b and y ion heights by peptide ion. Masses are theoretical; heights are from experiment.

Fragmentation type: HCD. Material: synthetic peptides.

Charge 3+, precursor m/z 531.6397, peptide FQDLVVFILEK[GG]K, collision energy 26
631.3774,100 (y4) | 518.2933,43 (y3) | 744.4614,41 (y5) | 702.3821,39 (b6) | 849.4505,37 (b7) | 891.5298,30 (y6)
603.3137,28 (b5) | 389.2507,15 (y2) | 446.2686,15 (y6²⁺) | 316.1923,13 (y4²⁺) | 372.7343,12 (y5²⁺) | 962.5346,11 (b8)
504.2453,9 (b4) | 276.1343,8 (b2) | 659.3925,7 (y10²⁺) | 990.5983,6 (y7) | 391.1612,5 (b3) | 495.8028,3 (y7²⁺)
147.1128,2 (y1) | 545.3370,2 (y8²⁺) | 723.4218,2 (y11²⁺)

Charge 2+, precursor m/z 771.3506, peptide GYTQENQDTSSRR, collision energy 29
606.3318,100 (y5) | 482.2338,53 (y8²⁺) | 175.1190,41 (y1) | 661.3082,35 (y11²⁺) | 936.3694,31 (b8) | 1367.5822,21 (b12)
579.2409,12 (b5) | 322.1397,11 (b3) | 721.3588,11 (y6) | 221.0921,7 (b2) | 963.4603,7 (y8)

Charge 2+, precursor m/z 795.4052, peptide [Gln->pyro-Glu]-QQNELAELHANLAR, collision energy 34
483.1834,100 (b4) | 994.5428,89 (y9) | 681.3791,78 (y6) | 354.1408,70 (b3) | 923.5057,57 (y8) | 544.3202,51 (y5)
794.4631,51 (y7) | 1107.6270,30 (y10) | 596.2675,29 (b5) | 240.0979,25 (b2) | 175.1190,21 (y1) | 473.2831,21 (y4)
667.3046,14 (b6) | 554.3171,12 (y10²⁺) | 246.1561,11 (y2) | 497.7751,11 (y9²⁺) | 359.2401,8 (y3) | 1236.6696,6 (y11)
397.7352,4 (y7²⁺) | 796.3472,4 (b7) | 1046.4901,4 (b9) | 462.2565,3 (y8²⁺) | 618.8384,3 (y11²⁺) | 675.8599,2 (y12²⁺)
1231.5702,2 (b11) | 1350.7124,2 (y12) | 1344.6543,1 (b12)

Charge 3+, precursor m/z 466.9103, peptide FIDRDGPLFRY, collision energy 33
569.7856,100 (y9²⁺) | 626.3276,73 (y10²⁺) | 512.2722,24 (y8²⁺) | 485.2507,17 (y3) | 752.4090,16 (y6) | 704.3362,13 (b6)
598.3348,12 (y4) | 182.0812,6 (y1) | 695.3875,4 (y5) | 867.4359,4 (y7) | 338.1823,3 (y2) | 348.1974,3 (y5²⁺)
261.1598,2 (b2) | 647.3148,2 (b5) | 801.3890,2 (b7) | 914.4730,2 (b8)

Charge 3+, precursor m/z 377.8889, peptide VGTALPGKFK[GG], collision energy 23
690.3933,100 (y5) | 345.7003,88 (y5²⁺) | 329.1819,19 (b4) | 593.3406,16 (y4) | 157.0972,14 (b2) | 402.2423,11 (y6²⁺)
536.3191,9 (y3) | 442.2660,8 (b5) | 408.2242,7 (y2) | 258.1448,5 (b3) | 803.4774,4 (y6) | 261.1557,3 (y1)
488.2847,3 (y8²⁺) | 874.5145,2 (y7) | 131.0815,1 (y1²⁺) | 516.7955,1 (y9²⁺)

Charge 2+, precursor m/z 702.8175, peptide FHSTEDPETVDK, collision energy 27
1120.5005,100 (y10) | 285.1346,98 (b2) | 688.3512,51 (y6) | 629.2833,42 (y11²⁺) | 717.2839,23 (b6) | 1033.4684,19 (y9)
372.1666,14 (b3) | 262.1397,11 (y2) | 462.2558,8 (y4) | 803.3781,7 (y7) | 147.1128,5 (y1) | 602.2569,5 (b5)
932.4207,5 (y8) | 361.2082,4 (y3) | 943.3792,4 (b8) | 1143.4952,4 (b10) | 1258.5222,4 (b11) | 1044.4269,3 (b9)
473.2143,2 (b4)

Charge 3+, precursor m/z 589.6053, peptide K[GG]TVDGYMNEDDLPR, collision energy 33
615.3097,100 (y5) | 778.3730,79 (b6) | 858.3952,67 (y7) | 500.2827,53 (y4) | 272.1717,51 (y2) | 385.2558,50 (y3)
744.3522,43 (y6) | 909.4135,16 (b7) | 175.1190,13 (y1) | 989.4357,10 (y8) | 558.2882,9 (b4) | 443.2613,8 (b3)
344.1928,6 (b2) | 1023.4564,4 (b8) | 576.7531,2 (y9²⁺) | 429.7012,1 (y7²⁺) | 455.2104,1 (b7²⁺)

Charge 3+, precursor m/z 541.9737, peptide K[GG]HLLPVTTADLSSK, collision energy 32
822.4203,100 (y8) | 606.3722,97 (b4) | 721.3727,64 (y7) | 620.3250,57 (y6) | 352.2161,50 (b5²⁺) | 802.4934,43 (b6)
549.2878,37 (y5) | 434.2609,29 (y4) | 321.1768,25 (y3) | 493.2881,25 (b3) | 380.2041,22 (b2) | 234.1448,13 (y2)
303.6897,13 (b4²⁺) | 147.1128,10 (y1) | 921.4888,10 (y9) | 1018.5415,9 (y10) | 401.7503,6 (b6²⁺) | 509.7744,6 (y10²⁺)
903.5411,6 (b7) | 452.2742,5 (b7²⁺) | 703.4250,5 (b5) | 247.1477,4 (b3²⁺) | 361.1900,4 (y7²⁺) | 411.7138,2 (y8²⁺)

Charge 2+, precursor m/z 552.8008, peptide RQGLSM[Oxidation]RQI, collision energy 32
423.2242,100 (b7²⁺) | 455.2725,79 (b4) | 542.3045,42 (b5) | 487.2534,32 (b8²⁺) | 948.4931,26 (y8) | 689.3399,24 (b6)
285.1670,19 (b2) | 260.1605,18 (y2) | 382.2102,17 (y6²⁺) | 416.2616,14 (y3) | 132.1019,13 (y1) | 820.4346,12 (y7)
342.1884,9 (b3)

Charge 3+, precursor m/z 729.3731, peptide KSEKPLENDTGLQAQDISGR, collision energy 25
746.3792,100 (y7) | 874.4377,80 (y8) | 720.8701,72 (b13²⁺) | 675.3420,60 (y6) | 656.8408,49 (b12²⁺) | 756.3887,47 (b14²⁺)
547.2834,40 (y5) | 857.4238,35 (y16²⁺) | 1044.5432,28 (y10) | 319.1725,27 (y3) | 432.2565,27 (y4) | 521.2642,25 (b9²⁺)
877.9314,25 (b16²⁺) | 600.2988,23 (b11²⁺) | 1029.5085,23 (y19²⁺) | 473.2718,17 (b4) | 1312.6743,17 (b12) | 437.7225,16 (y8²⁺)
820.4179,16 (b15²⁺) | 571.7880,13 (b10²⁺) | 573.2991,13 (y11²⁺) | 1041.5211,12 (b9) | 232.1404,11 (y2) | 934.4734,11 (b17²⁺)
1145.5909,9 (y11) | 1199.5902,9 (b11) | 494.2645,8 (y9²⁺) | 977.9894,8 (b18²⁺) | 987.5218,8 (y9) | 1142.5688,8 (b10)
345.1768,7 (b3) | 373.6932,7 (y7²⁺) | 216.1343,5 (b2) | 683.4086,5 (b6) | 1374.6608,5 (y13) | 338.1747,4 (y6²⁺)
522.7753,4 (y10²⁺) | 687.8340,4 (y13²⁺) | 921.4713,4 (y17²⁺) | 926.4942,4 (b8) | 985.9926,4 (y18²⁺)

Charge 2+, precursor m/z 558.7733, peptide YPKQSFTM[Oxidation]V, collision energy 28
477.2417,100 (y8²⁺) | 265.1216,70 (y2) | 852.4250,68 (b7) | 953.4761,55 (y8) | 500.2339,47 (b8²⁺) | 751.3774,42 (b6)
856.4233,37 (y7) | 366.1693,32 (y3) | 999.4604,22 (b8) | 261.1234,19 (b2) | 517.2769,13 (b4) | 426.7162,12 (b7²⁺)
389.2183,11 (b3) | 118.0863,10 (y1) | 604.3090,10 (b5) | 728.3284,5 (y6) | 513.2377,4 (y4) | 600.2698,3 (y5)

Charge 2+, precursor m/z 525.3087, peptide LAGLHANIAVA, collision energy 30
861.4941,100 (b9) | 790.4570,48 (b8) | 189.1234,33 (y2) | 677.3729,28 (b7) | 395.7321,17 (b8²⁺) | 431.2507,11 (b9²⁺)
185.1284,7 (b2) | 339.1901,7 (b7²⁺) | 563.3300,5 (b6) | 960.5625,4 (b10) | 492.2929,3 (b5) | 865.4890,1 (y9)

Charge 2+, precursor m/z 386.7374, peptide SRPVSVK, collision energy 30
527.2936,100 (b5) | 147.1128,81 (y1) | 626.3621,59 (b6) | 440.2616,22 (b4) | 529.3344,19 (y5) | 244.1404,18 (b2)
246.1812,14 (y2) | 264.1505,10 (b5²⁺) | 333.2133,9 (y3)

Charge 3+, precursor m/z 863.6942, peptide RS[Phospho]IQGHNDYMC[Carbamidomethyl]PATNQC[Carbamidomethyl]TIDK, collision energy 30
1147.5413,100 (y10) | 494.7035,56 (b8²⁺) | 576.2351,50 (b9²⁺) | 574.2742,33 (y10²⁺) | 721.7707,30 (b11²⁺) | 641.7554,28 (b10²⁺)
1307.5719,25 (y11) | 979.4513,21 (y8) | 654.2896,20 (y11²⁺) | 262.1397,14 (y2) | 878.4036,14 (y7) | 437.1908,13 (b3)
1050.4884,13 (y9) | 565.2494,11 (b4) | 636.3021,9 (y5) | 1438.6123,8 (y12) | 759.3298,7 (b6) | 1282.5034,7 (b10)
380.1685,6 (b6²⁺) | 764.3607,6 (y6) | 147.1128,5 (y1) | 375.2238,5 (y3) | 805.8156,5 (b13²⁺) | 324.1068,4 (b2)
622.2709,4 (b5) | 873.3727,4 (b7) | 988.3997,4 (b8) | 1442.5341,4 (b11) | 476.2715,3 (y4) | 1151.4630,3 (b9)
984.4059,2 (y16²⁺) | 1012.9166,2 (y17²⁺) | 1133.4879,2 (y19²⁺)